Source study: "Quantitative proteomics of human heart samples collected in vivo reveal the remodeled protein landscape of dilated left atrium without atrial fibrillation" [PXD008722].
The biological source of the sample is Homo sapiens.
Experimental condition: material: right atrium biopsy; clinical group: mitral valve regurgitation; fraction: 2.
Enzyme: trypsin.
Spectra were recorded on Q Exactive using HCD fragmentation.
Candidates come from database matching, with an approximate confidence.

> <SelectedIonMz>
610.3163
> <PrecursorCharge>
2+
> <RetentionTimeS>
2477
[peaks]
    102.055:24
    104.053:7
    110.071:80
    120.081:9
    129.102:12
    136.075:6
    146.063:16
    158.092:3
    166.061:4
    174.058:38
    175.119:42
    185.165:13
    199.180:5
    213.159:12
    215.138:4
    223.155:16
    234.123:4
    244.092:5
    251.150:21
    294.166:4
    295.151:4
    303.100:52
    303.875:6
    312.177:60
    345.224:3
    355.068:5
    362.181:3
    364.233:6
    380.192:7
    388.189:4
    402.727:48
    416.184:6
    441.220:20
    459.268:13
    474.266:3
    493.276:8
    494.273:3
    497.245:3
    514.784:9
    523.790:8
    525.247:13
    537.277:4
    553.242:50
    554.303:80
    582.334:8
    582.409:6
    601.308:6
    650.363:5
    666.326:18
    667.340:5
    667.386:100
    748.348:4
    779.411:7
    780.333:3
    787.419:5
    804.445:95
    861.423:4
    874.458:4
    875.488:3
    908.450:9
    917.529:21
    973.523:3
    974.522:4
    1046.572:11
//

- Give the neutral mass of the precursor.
  1218.618 Da, the result of (m/z minus 1.00728) times 2.

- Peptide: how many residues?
  The peptide has 9 residues.

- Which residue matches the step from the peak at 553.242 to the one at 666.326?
  The match is leucine or isoleucine (L/I): gap 113.084, residue mass 113.084.

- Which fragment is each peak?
  Imm-E: 102.055
Imm-M: 104.053
Imm-H: 110.071
a1: 146.063
y1-NH3: 158.092
b1: 174.058
y1: 175.119
internal LH-CO: 223.155
internal LH: 251.150
y2-H2O: 294.166
y2-NH3: 295.151
b2: 303.100
y2: 312.177
internal ELH-H2O: 362.181
internal LHI: 364.233
internal ELH: 380.192
a3: 388.189
y6++: 402.727
b3: 416.184
y3: 441.220
y7++: 459.268
internal ELHI: 493.276
y8-H2O++: 514.784
y8++: 523.790
a4: 525.247
y4-NH3: 537.277
b4: 553.242
y4: 554.303
prec-H2O++: 601.308
y5-NH3: 650.363
b5: 666.326
y5: 667.386
b6: 779.411
y6-NH3: 787.419
y6: 804.445
b7: 908.450
y7: 917.529
y8: 1046.572

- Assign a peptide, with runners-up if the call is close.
  [Acetyl]-MELHILEHR (0.99)

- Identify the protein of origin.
  Cytosolic arginine sensor for mTORC1 subunit 1 (CASTOR1, Q8WTX7), residues 1 to 9 (shared; other genes: 1).

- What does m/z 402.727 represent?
  The ion at m/z 402.727 is y6++, corresponding to the last 6 residues (HILEHR), charge 2+.